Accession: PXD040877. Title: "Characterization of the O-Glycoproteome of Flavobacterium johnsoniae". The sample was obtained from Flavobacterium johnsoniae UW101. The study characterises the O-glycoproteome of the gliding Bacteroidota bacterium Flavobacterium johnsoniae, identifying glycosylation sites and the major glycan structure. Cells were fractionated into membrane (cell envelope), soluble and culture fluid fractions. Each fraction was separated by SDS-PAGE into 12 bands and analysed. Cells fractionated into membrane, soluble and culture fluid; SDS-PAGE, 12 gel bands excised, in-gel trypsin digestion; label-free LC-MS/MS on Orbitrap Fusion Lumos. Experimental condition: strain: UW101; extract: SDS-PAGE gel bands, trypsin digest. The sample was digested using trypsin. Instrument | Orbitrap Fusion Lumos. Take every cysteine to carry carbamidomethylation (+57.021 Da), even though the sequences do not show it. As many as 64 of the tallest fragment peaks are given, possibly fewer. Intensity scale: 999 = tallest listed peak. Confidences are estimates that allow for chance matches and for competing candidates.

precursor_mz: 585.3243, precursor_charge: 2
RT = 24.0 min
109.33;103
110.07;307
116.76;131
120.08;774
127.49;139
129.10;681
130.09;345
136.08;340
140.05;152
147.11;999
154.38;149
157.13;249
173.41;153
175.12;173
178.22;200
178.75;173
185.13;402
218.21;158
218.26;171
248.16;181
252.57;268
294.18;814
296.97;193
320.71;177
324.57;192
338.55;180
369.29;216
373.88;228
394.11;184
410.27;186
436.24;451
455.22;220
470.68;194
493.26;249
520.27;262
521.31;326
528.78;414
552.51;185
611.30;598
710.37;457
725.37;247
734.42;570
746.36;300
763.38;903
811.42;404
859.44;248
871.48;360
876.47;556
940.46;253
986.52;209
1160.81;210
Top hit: IANHNVNIFK, 0.99
Modifications: none; Theoretical neutral mass: 1168.6353 Da; Matched intensity: 57%; Cleavages seen: 8 of 9; Protein match: D-lactate dehydrogenase (Cytochrome) (Fjoh_2129, A5FI06); Residues: 785-794; Protein's organism: Flavobacterium johnsoniae; Residues whose order the peaks leave open: N5-V6
Annotation: 147.11: y1 +K, 294.18: y2 +F, 521.31: y4 +NI, 734.42: y6 +NV, 871.48: y7 +H, 436.24: y7²⁺, 493.26: y8²⁺ +N, 528.78: y9²⁺ +A, 185.13: b2 +IA, 763.38: b7, 876.47: b8 +I, 129.10: y1-H2O, 130.09: y1-NH3, 520.27: y9-NH3²⁺, 746.36: b7-NH3, 859.44: b8-NH3, 157.13: a2, 110.07: imm H, 120.08: imm F
Probable second peptide in the scan: NNETVSFETK, 2+, precursor 584.78. Ions: 248.16: y2, 611.30: y5, 710.37: y6, 811.42: y7, 940.46: y8